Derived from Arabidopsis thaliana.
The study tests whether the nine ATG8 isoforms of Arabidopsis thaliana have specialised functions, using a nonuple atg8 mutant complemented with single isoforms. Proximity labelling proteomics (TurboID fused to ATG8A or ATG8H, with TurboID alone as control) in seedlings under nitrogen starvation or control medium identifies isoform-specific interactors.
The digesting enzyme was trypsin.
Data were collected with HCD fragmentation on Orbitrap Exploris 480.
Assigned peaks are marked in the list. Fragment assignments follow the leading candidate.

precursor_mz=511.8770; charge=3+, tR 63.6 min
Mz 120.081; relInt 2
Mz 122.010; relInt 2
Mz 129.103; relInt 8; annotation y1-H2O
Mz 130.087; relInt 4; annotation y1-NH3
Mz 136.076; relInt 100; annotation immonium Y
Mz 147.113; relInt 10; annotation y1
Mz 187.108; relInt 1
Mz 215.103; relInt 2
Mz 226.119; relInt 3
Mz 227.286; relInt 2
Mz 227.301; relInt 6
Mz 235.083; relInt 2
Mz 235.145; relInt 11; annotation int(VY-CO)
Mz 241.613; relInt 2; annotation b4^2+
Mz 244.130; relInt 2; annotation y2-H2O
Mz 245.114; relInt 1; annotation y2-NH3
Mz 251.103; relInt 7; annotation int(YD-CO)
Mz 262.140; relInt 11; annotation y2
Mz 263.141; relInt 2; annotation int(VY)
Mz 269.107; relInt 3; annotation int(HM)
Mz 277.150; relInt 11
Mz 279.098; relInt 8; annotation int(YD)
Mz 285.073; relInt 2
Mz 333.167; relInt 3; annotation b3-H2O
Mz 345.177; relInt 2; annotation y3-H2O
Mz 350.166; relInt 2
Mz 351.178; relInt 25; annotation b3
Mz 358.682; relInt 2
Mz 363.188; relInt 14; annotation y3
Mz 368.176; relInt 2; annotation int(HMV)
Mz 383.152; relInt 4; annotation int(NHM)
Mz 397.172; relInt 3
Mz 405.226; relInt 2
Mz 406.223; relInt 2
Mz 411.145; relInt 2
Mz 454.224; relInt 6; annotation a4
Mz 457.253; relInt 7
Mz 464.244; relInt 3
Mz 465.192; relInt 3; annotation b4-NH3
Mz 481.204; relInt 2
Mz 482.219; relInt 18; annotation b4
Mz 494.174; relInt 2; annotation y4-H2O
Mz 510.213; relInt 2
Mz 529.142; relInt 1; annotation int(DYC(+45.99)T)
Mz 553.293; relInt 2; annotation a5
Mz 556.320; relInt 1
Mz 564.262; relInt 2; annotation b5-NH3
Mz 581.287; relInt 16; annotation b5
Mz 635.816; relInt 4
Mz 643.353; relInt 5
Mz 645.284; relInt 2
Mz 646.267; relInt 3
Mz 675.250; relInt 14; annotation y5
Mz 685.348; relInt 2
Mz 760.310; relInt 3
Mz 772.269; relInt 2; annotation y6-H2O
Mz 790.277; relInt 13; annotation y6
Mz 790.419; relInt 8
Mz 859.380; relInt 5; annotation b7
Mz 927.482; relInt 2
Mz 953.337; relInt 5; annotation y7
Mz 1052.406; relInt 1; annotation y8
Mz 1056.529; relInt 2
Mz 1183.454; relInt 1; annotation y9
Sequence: VNHMVYDYC(+45.99)TDK
Conf.: confident, 99%
Runners-up: none
Modified residues: methylthio (MMTS) blocking on C9
Elemental formula: C65H96N16O21S3
Precursor mass error: -0.4 ppm
Intensity explained: 77%
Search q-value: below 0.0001
Measured neutral mass: 1532.609 Da
Order taken from the database: V1-H3, Y8-C9